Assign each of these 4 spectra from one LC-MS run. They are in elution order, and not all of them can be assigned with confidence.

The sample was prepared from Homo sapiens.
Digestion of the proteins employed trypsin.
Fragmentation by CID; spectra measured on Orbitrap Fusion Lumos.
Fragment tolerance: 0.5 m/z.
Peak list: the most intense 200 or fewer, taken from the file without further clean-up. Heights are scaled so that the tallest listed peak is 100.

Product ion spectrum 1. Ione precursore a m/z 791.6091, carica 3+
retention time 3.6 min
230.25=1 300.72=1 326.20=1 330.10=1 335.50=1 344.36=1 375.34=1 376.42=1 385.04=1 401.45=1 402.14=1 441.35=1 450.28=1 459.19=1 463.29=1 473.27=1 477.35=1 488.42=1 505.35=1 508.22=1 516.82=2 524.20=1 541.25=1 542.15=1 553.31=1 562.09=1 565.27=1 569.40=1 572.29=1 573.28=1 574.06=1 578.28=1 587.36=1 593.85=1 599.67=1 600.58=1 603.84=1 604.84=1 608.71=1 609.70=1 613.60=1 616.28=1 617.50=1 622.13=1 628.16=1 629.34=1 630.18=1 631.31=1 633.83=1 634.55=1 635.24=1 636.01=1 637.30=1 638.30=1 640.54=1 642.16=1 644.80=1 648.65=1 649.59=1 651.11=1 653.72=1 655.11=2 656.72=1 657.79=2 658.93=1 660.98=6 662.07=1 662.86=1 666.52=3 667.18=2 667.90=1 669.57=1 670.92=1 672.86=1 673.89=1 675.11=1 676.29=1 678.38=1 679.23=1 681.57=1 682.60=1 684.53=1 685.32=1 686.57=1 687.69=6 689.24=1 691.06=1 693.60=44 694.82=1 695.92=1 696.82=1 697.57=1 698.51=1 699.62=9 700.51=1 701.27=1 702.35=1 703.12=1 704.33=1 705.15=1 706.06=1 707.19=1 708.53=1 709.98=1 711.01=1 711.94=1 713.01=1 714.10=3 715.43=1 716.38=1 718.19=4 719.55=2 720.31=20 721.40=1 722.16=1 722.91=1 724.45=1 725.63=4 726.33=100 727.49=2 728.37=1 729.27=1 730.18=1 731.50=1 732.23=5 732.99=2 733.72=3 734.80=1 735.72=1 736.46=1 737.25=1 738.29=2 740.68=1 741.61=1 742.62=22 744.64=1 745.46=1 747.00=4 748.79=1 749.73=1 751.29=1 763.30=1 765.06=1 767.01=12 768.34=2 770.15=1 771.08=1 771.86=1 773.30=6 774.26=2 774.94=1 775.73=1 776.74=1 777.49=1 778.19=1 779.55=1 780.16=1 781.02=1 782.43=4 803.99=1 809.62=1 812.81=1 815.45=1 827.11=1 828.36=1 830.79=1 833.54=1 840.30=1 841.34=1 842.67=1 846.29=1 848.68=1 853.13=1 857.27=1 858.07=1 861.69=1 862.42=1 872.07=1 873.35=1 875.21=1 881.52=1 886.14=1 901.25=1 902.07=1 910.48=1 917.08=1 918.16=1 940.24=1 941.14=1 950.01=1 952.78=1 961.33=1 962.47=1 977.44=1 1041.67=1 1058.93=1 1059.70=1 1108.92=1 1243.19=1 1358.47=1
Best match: none found

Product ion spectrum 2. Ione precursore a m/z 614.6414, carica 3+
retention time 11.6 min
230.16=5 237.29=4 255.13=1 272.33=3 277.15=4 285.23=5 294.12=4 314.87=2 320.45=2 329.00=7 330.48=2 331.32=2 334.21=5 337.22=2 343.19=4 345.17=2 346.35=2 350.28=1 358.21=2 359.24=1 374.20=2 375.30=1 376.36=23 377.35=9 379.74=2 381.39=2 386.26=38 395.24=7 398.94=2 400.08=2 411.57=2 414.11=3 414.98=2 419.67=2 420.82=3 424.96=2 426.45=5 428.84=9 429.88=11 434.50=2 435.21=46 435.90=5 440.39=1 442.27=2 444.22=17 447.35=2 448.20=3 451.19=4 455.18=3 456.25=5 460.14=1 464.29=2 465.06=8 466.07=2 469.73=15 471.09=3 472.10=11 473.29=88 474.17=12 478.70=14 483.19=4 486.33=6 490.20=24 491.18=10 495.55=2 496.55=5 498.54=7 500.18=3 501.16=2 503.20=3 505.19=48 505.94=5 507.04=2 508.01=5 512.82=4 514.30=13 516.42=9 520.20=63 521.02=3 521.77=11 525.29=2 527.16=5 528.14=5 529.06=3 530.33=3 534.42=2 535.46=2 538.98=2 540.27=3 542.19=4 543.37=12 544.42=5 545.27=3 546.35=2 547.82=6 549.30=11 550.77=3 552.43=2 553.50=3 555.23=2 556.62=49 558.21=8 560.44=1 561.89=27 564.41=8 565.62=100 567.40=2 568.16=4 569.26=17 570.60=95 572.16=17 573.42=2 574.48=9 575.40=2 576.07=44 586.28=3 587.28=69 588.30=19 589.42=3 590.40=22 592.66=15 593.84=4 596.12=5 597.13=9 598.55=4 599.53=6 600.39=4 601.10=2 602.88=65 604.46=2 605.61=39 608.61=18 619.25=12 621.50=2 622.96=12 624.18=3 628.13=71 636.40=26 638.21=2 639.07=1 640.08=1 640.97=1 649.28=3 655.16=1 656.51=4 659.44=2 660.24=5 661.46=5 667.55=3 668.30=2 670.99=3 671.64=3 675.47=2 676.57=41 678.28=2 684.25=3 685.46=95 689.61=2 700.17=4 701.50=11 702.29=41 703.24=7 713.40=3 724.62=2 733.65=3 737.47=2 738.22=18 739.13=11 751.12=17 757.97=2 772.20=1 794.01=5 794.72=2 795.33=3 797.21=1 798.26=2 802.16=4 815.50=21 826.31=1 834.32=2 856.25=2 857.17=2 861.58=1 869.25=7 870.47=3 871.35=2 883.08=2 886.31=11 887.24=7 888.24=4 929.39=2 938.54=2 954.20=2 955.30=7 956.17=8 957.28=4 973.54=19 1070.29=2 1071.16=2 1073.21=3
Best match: (+229.16)-RNS(+79.97)SDSAIDNPK(+229.16)
Confidence in the match: 0.99
Runners-up: n/a
Theoretical neutral mass: 1840.9086 Da
Precursor mass error: -3.4 ppm
Explained intensity: 44%
Bonds covered: 8 of 11
Organism: Homo sapiens
Annotation: 685.46 (b10(2+)) | 570.60 (b8(2+)) | 473.29 (y2) | 628.13 (b9(2+)) | 587.28 (y3) | 505.19 (b7-H2O(2+)) | 435.21 (b5(2+)) | 702.29 (y4) | 386.26 (b1) | 561.89 (b8-H2O(2+)) | 636.40 (b10-H3PO4(2+)) | 376.36 (y1) | 815.50 (y5) | 973.54 (y7) | 608.61 (p-H2O(3+)) | 569.26 (b3-H3PO4 or y3-H2O) | 444.22 (y6(2+)) | 469.73 (b6-H2O(2+)) | 478.70 (b6(2+)) | 514.30 (b7(2+)) | 474.17 (y2+i) | 622.96 (y10-H3PO4(2+)) | 619.25 (b9-H2O(2+)) | 429.88 (b6-H3PO4(2+)) | 521.77 (b8-H3PO4(2+)) | 703.24 (y4+i)

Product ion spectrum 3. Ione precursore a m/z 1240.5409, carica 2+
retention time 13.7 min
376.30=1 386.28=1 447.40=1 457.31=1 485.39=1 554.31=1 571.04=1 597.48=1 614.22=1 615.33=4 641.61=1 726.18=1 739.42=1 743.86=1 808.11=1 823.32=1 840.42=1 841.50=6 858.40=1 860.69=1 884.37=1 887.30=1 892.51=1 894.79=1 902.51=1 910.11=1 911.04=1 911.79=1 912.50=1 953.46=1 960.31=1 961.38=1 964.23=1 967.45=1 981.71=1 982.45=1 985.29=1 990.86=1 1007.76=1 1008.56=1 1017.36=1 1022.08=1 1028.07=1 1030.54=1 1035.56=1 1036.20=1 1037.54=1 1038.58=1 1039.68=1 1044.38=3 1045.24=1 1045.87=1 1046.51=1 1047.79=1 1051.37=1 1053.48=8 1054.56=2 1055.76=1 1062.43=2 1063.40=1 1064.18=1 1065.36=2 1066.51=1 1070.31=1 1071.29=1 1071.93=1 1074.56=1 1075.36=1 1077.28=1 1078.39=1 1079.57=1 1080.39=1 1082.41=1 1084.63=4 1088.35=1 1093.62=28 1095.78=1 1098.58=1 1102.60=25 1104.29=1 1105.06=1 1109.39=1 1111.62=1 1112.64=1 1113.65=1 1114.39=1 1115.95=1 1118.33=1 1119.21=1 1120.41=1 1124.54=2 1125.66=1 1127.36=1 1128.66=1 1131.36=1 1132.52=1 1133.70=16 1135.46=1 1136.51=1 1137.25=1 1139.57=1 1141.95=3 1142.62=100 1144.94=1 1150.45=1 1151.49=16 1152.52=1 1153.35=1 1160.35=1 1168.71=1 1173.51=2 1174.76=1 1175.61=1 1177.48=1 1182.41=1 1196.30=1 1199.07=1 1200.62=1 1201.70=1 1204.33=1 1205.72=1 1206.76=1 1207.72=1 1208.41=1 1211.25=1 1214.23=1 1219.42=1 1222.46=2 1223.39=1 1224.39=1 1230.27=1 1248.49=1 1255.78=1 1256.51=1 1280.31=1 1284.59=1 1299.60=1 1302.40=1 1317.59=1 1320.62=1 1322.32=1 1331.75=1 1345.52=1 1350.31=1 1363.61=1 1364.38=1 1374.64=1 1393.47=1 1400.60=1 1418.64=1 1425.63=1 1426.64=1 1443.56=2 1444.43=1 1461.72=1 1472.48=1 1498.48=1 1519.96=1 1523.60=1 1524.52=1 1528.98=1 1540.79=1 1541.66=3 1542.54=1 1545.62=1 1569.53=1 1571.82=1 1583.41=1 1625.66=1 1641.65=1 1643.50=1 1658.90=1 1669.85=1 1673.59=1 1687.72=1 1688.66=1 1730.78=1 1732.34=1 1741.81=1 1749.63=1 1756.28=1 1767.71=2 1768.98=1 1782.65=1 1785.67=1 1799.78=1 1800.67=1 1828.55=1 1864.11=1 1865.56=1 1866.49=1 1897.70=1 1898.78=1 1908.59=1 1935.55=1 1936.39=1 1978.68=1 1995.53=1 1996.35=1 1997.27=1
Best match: (+229.16)-RVS(+79.97)S(+79.97)SRS(+79.97)VSGS(+79.97)PEPAAK(+229.16)
Confidence in the match: 0.15
Runners-up: (+229.16)-RVS(+79.97)S(+79.97)S(+79.97)RSVSGS(+79.97)PEPAAK(+229.16) (0.15); (+229.16)-RVS(+79.97)SS(+79.97)RS(+79.97)VSGS(+79.97)PEPAAK(+229.16) (0.15); (+229.16)-RVSS(+79.97)S(+79.97)RS(+79.97)VSGS(+79.97)PEPAAK(+229.16) (0.15)
The site of the modification is ambiguous.
Annotation, taking the likeliest candidate: 841.50 (y6) | 615.33 (y4) | 1044.38 (b6-H2O) | 1541.66 (b11-H3PO4) | 1062.43 (b6) | 1542.54 (b11-H3PO4+i) | 1045.24 (b6-H2O+i) | 1063.40 (b6+i)

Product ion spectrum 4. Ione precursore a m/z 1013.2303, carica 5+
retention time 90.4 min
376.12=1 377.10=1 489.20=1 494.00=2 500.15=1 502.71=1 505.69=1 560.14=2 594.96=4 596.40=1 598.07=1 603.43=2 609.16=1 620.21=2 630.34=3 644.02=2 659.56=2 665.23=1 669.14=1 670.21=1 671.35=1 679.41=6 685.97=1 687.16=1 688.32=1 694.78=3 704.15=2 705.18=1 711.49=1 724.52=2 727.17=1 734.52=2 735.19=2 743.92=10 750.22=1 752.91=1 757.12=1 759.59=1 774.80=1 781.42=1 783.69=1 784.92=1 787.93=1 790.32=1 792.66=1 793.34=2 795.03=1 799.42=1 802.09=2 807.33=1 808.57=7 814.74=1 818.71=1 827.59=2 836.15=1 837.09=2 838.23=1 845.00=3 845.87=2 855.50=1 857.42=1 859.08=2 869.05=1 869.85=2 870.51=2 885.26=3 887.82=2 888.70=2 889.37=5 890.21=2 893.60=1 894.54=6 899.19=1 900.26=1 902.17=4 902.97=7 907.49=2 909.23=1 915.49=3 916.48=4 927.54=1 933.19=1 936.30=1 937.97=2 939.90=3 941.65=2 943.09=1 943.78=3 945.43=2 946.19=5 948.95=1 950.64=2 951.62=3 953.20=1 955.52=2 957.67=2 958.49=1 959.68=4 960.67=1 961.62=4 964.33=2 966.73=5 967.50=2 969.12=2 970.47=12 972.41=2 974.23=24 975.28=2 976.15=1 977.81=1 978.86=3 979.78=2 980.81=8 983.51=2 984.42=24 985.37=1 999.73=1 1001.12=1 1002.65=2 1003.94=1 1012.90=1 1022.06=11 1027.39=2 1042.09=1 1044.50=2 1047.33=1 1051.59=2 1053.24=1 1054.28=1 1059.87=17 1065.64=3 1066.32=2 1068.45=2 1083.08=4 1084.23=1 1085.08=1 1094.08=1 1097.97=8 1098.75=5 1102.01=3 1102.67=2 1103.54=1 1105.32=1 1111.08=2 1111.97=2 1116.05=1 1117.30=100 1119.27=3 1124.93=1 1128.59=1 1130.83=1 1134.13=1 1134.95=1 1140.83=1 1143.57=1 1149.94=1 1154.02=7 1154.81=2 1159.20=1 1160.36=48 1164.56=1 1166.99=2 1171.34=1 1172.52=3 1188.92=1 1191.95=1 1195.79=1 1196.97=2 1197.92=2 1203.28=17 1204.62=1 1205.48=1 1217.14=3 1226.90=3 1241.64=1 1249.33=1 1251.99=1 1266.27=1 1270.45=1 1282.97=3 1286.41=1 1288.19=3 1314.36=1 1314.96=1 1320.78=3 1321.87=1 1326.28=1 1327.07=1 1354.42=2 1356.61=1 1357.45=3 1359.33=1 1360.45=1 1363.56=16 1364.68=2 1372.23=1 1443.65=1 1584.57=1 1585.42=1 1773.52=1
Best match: (+229.16)-M(+15.99)ES(+79.97)EGGADDS(+79.97)AEEGDLLDDDDNEDRGDDQLELIK(+229.16)DDEK(+229.16) with an M+1 precursor
Confidence in the match: 0.95
Runners-up: n/a
Theoretical neutral mass: 5060.1259 Da
Explained intensity: 38%
Bonds covered: 9 of 37
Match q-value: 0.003
Organism: Homo sapiens
Annotation: 1117.30 (y25(3+)) | 1160.36 (y26(3+)) | 984.42 (y21(3+)) | 1203.28 (y27(3+)) | 1059.87 (y23(3+)) | 1022.06 (y22(3+)) | 743.92 (b12-H3PO4(2+)) | 889.37 (b7-H3PO4) | 916.48 (b6) | 845.00 (y10(2+)) | 1357.45 (b11-H3PO4) | 724.52 (y8(2+)) | 890.21 (b7-H3PO4+i)